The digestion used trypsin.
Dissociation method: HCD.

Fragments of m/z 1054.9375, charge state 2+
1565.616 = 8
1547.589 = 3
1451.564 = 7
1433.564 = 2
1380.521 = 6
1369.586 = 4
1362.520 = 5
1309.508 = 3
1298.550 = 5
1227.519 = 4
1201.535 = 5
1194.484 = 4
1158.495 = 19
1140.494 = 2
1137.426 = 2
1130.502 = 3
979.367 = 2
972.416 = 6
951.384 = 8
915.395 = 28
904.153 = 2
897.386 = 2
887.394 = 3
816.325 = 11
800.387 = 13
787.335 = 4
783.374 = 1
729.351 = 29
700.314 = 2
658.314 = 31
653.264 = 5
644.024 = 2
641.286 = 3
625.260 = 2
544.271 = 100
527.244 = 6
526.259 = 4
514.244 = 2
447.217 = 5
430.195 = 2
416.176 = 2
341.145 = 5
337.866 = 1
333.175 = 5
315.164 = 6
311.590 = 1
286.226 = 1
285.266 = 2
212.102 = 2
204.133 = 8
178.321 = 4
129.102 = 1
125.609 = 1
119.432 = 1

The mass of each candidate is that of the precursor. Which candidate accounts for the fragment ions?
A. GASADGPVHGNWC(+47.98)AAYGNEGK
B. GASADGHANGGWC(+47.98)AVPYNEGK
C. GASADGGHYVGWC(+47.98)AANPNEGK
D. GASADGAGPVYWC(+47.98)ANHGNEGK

C

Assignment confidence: 0.90
Interpreted peaks: 129.102 -> y1-18, 204.133 -> y2, 212.102 -> int(NP), 315.164 -> y3-18, 333.175 -> y3, 341.145 -> int(PNE), 430.195 -> y4-17, 447.217 -> y4, 526.259 -> y5-18, 527.244 -> y5-17, 544.271 -> y5, 641.286 -> y6-17, 653.264 -> b8, 658.314 -> y6, 729.351 -> y7, 800.387 -> y8, 816.325 -> b9, 887.394 -> a10, 897.386 -> b10-18, 915.395 -> b10, 951.384 -> y9, 972.416 -> b11, 1130.502 -> a12, 1140.494 -> b12-18, 1158.495 -> b12, 1194.484 -> y11, 1362.520 -> b14-18, 1380.521 -> b14, 1433.564 -> b15-18, 1451.564 -> b15, 1547.589 -> b16-18, 1565.616 -> b16